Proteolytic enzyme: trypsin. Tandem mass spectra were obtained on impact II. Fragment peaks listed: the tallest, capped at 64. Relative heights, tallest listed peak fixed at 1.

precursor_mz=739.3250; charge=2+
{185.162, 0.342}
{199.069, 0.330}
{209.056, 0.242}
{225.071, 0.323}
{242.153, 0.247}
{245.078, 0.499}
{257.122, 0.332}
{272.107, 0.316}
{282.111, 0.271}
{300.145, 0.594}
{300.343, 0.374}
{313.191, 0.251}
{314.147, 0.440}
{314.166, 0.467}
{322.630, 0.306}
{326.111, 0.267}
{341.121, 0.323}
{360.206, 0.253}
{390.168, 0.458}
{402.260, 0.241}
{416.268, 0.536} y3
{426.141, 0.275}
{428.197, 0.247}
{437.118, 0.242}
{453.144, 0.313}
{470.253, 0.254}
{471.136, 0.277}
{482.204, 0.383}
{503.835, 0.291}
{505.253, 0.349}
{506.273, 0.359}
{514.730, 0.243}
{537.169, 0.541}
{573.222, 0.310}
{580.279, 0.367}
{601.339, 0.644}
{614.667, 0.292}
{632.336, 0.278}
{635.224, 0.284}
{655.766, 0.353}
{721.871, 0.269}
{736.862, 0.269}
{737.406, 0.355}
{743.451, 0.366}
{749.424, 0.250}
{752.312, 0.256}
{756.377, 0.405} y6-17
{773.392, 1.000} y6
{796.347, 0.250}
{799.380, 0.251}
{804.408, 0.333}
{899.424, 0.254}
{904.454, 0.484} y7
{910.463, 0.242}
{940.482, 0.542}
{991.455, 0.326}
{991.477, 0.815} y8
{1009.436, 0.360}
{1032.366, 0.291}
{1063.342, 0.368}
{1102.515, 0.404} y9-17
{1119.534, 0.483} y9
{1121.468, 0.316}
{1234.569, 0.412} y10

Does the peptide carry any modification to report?
No, none.

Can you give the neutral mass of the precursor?
Multiplying (m/z − 1.00728) by 2 gives a neutral mass of 1476.635 Da.

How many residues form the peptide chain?
The peptide is 12 residues long.

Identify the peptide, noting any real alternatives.
  NEDQSMGNWQIR 0.99

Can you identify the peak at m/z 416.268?
Assignment for m/z 416.268: y3, i.e. the last 3 residues (QIR), charge 1+.

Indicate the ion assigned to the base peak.
m/z 773.392 represents y6, namely the last 6 residues (GNWQIR), charge 1+.

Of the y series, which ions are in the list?
y3, y6, y7, y8, y9 and y10.

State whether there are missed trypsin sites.
No missed cleavages.